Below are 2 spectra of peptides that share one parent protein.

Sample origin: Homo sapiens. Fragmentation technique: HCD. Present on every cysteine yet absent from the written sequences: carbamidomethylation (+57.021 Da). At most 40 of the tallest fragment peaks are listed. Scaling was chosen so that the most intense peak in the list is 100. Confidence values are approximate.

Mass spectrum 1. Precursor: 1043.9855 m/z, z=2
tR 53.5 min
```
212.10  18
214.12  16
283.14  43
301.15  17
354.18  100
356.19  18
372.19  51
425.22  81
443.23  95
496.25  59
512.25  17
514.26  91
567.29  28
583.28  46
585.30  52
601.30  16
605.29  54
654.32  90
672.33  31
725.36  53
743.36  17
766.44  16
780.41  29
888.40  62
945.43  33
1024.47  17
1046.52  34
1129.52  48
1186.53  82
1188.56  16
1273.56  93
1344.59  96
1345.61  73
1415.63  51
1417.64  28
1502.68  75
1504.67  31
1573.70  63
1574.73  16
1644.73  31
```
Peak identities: 605.29 -> y7 | 888.40 -> y10 | 945.43 -> y11 | 1129.52 -> y13 | 1186.53 -> y14 | 1273.56 -> y15 | 1344.59 -> y16 | 1415.63 -> y17 | 1502.68 -> y18 | 1573.70 -> y19 | 1644.73 -> y20 | 214.12 -> b3 | 301.15 -> b4 | 372.19 -> b5 | 443.23 -> b6 | 514.26 -> b7 | 585.30 -> b8 | 672.33 -> b9 | 743.36 -> b10 | 1024.47 -> y12-H2O | 283.14 -> b4-H2O | 354.18 -> b5-H2O | 425.22 -> b6-H2O | 496.25 -> b7-H2O | 567.29 -> b8-H2O | 654.32 -> b9-H2O | 725.36 -> b10-H2O | 212.10 -> int. GPG
Top candidate: AAASAAAASAASGSPGPGEGSAGGEK
Match confidence: secure

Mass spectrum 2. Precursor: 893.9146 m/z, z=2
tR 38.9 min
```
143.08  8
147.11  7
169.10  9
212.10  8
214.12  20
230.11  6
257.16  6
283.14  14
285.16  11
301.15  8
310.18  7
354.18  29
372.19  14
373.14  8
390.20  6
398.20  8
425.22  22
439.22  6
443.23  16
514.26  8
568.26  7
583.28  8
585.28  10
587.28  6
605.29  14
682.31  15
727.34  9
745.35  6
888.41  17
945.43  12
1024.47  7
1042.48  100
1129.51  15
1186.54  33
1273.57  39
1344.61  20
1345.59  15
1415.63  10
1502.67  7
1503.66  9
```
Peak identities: 147.11 -> y1 | 390.20 -> y4 | 605.29 -> y7 | 888.41 -> y10 | 945.43 -> y11 | 1042.48 -> y12 | 1129.51 -> y13 | 1186.54 -> y14 | 1273.57 -> y15 | 1344.61 -> y16 | 1415.63 -> y17 | 1502.67 -> y18 | 143.08 -> b2 | 214.12 -> b3 | 285.16 -> b4 | 372.19 -> b5 | 443.23 -> b6 | 514.26 -> b7 | 745.35 -> b10 | 587.28 -> y7-H2O | 1024.47 -> y12-H2O | 354.18 -> b5-H2O | 425.22 -> b6-H2O | 583.28 -> b8-H2O | 727.34 -> b10-H2O | 257.16 -> a4 | 212.10 -> int. GPG | 230.11 -> int. AAS | 301.15 -> int. AAAS | 1503.66 -> y18 13C
Top candidate: AAAASAASGSPGPGEGSAGGEK
Match confidence: secure

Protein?
Transcription intermediary factor 1-beta (TRIM28, Q13263).

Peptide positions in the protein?
AAASAAAASAASGSPGPGEGSAGGEK (6-31), AAAASAASGSPGPGEGSAGGEK (10-31).

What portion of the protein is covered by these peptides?
The covered part amounts to 26 of 835 residues (3%).